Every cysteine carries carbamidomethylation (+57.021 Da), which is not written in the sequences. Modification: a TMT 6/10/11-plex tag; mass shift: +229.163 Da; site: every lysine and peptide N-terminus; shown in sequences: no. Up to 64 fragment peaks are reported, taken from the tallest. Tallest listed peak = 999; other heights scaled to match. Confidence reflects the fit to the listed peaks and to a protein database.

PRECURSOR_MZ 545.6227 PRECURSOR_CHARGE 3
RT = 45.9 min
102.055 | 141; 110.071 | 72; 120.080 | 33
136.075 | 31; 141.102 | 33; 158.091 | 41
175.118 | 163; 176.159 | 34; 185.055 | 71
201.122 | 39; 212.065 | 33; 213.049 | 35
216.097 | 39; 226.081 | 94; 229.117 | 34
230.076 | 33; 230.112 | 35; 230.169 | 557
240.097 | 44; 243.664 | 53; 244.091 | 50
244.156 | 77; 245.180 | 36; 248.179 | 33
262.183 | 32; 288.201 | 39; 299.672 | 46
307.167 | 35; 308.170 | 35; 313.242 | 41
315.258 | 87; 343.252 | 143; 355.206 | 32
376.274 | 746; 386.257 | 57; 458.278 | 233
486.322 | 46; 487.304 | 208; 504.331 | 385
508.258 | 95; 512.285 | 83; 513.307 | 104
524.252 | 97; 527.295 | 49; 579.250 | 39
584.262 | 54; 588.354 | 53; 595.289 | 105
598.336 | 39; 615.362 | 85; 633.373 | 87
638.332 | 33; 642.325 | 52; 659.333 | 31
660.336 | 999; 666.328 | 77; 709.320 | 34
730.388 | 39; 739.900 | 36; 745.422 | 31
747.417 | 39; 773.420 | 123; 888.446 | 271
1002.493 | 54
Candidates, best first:
1. IDSDLDNEQK	0.99
Molecular formula: C63[13C]8H117N15[15N]2O26
Error: -6.2 ppm
Share of listed intensity explained: 71%
Bonds covered: 8 of 9
Observed mass: 1633.846 Da
Residues whose order the peaks leave open: S3-D4
Explained peaks: E immonium (102.055) | internal DL-CO (201.122) | internal NE-CO (216.097) | internal NE-H2O (226.081) | internal DL (229.117) | internal DN (230.076) | intact tag (230.169) | internal NE (244.091) | y2-NH3^2+ (244.156) | a1 (315.258) | b1 (343.252) | y1 (376.274) | b2 (458.278) | y2-H2O (486.322) | y2-NH3 (487.304) | y2 (504.331) | b3-H2O (527.295) | y3-H2O (615.362) | y3 (633.373) | b4-H2O (642.325) | b4 (660.336) | y4-NH3 (730.388) | a5 (745.422) | y4 (747.417) | b5 (773.420) | b6 (888.446) | b7 (1002.493)

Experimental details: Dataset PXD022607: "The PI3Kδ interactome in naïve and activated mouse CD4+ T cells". The sample was sourced from Mus musculus. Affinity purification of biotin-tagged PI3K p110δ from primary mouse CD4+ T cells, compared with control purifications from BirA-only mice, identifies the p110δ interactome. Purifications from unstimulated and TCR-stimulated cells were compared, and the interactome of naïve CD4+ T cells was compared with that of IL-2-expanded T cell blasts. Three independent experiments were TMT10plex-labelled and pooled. Sample details: material: CD4+ T cell blasts; extract: streptavidin affinity purification; mixed: p110δ-AviTag vs control pull-down, unstimulated vs TCR-stimulated. The protease used was trypsin. Spectra were recorded on Q Exactive Plus using HCD fragmentation.